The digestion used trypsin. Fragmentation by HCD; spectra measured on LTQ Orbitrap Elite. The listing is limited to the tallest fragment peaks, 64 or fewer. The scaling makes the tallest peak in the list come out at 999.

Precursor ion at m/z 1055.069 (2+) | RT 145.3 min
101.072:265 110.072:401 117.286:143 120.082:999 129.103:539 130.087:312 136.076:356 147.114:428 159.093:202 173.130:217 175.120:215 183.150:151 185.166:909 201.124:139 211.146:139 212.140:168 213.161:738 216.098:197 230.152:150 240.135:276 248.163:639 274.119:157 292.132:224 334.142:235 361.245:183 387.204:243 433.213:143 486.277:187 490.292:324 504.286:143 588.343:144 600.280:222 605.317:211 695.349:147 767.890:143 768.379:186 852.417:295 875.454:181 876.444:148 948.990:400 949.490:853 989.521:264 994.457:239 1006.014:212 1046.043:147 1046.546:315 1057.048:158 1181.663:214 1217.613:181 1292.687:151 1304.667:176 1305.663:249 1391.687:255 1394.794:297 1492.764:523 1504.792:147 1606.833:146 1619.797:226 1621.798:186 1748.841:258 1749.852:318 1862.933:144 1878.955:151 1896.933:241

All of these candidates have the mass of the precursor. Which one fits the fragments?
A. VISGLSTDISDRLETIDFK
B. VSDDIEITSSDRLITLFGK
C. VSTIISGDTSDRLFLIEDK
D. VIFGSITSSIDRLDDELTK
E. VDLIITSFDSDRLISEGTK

D fits best.

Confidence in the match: 90%
Marked peaks:
* 120.08 = immonium F
* 185.17 = a2
* 949.49 = y17(2+) isotope
* 213.16 = b2
* 248.16 = y2
* 129.10 = y1-18
* 1492.76 = y13
* 147.11 = y1
* 948.99 = y17(2+)
* 490.29 = y4
* 1749.85 = y16
* 1046.55 = precursor-17(2+)
* 130.09 = y1-17
* 989.52 = y8
* 1748.84 = b16
* 1391.69 = y12
* 1305.66 = y11 isotope
* 1896.93 = y17
* 1619.80 = b15
* 292.13 = int(FGS)
* 173.13 = int(SI-28)
* 605.32 = y5
* 486.28 = b5-18
* 361.25 = y3
* 875.45 = y16(2+)
* 1304.67 = y11
* 274.12 = int(FGS-18)
* 1878.96 = y17-18
* 230.15 = y2-18
* 1046.04 = precursor-18(2+)
* 1504.79 = b14
* 504.29 = b5
* 201.12 = int(SI)